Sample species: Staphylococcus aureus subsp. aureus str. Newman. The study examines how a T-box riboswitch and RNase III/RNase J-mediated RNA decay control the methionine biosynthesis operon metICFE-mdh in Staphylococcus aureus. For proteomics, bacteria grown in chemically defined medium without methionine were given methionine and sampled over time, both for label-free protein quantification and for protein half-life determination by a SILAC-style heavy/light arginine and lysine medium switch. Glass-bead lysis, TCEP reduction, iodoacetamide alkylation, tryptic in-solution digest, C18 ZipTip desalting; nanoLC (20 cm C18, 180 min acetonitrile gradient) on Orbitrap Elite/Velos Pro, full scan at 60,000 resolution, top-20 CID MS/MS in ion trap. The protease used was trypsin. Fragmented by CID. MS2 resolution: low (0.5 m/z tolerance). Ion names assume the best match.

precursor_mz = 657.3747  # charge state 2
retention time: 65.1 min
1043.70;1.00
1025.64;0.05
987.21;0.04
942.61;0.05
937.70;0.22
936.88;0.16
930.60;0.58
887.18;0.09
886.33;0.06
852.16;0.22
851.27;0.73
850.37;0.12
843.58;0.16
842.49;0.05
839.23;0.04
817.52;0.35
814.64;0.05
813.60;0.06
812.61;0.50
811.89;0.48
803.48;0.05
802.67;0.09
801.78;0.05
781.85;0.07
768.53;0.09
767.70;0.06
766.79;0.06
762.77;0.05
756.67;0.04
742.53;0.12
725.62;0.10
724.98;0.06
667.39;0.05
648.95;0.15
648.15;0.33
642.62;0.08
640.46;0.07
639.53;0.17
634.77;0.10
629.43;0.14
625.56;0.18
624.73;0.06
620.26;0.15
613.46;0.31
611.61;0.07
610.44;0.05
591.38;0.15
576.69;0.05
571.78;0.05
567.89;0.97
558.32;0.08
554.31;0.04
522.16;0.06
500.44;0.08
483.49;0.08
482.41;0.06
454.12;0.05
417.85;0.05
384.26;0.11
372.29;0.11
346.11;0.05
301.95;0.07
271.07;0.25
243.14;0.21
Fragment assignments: y3 at 372.29, y4 at 500.44, y5 at 629.43, y6 at 742.53, y7 at 843.58, y8 at 930.60, y9 at 1043.70, b2 at 271.07, b3 at 384.26, b8 at 942.61, y4-H2O at 482.41, y9-H2O at 1025.64, b5-H2O at 554.31, b6-H2O at 667.39, a2 at 243.14, prec-H2O^2+ at 648.15
Rank 1: [+57.0215]-NVLSTLEQPKK (medium, 80%)
Observed mass: 1312.735 Da